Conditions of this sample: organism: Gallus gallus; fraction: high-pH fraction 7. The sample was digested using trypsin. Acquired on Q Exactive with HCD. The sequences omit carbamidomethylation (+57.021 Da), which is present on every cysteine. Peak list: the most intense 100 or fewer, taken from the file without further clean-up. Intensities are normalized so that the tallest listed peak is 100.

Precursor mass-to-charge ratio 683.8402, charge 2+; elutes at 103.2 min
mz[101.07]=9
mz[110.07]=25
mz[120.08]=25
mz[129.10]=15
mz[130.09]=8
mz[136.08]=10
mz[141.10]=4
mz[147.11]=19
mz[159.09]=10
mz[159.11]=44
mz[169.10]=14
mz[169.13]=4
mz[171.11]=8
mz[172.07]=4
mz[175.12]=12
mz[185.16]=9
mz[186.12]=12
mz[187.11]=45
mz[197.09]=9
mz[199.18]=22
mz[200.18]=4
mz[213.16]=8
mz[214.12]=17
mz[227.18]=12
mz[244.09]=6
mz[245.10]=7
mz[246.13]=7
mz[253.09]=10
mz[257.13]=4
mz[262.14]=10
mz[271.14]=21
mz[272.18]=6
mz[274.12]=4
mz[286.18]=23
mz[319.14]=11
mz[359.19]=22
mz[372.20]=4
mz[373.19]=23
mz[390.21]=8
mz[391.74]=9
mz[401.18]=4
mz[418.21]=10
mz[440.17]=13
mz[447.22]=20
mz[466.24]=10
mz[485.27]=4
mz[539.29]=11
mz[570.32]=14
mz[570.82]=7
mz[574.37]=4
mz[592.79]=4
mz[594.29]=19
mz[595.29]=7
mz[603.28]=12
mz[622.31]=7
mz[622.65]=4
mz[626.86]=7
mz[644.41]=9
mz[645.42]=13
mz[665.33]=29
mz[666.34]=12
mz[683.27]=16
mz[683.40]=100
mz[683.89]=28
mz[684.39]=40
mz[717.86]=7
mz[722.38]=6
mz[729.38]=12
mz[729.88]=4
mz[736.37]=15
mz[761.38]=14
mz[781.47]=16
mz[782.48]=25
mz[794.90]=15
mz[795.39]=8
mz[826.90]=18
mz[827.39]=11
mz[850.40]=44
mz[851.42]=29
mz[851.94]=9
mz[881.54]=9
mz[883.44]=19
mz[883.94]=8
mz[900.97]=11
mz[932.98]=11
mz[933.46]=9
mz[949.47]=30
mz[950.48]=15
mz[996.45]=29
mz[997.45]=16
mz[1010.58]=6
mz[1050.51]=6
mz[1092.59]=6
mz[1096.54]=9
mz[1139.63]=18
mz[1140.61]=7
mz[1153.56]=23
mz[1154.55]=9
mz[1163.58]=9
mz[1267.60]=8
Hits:
- VNGFVNAAFGQDK [0.99]
PTMs: none | Elemental formula: C61H91N17O19 | Theoretical neutral mass: 1365.6677 Da | Error: -1.4 ppm
What each peak is: imm(Q) 101.07; imm(F) 120.08; y1-H2O 129.10; y1-NH3 130.09; y1 147.11; a2 186.12; b2-NH3 197.09; b2 214.12; int. NAA 257.13; y2 262.14; b3 271.14; int. NGF 319.14; a4 390.21; b4-NH3 401.18; b4 418.21; y4 447.22; y9-H2O²⁺ 466.24; y5 594.29; y5 isotope 595.29; y6 665.33; y7 736.37; y8 850.40; y9 949.47; y9 isotope 950.48; y10 1096.54; y11 1153.56; y12 1267.60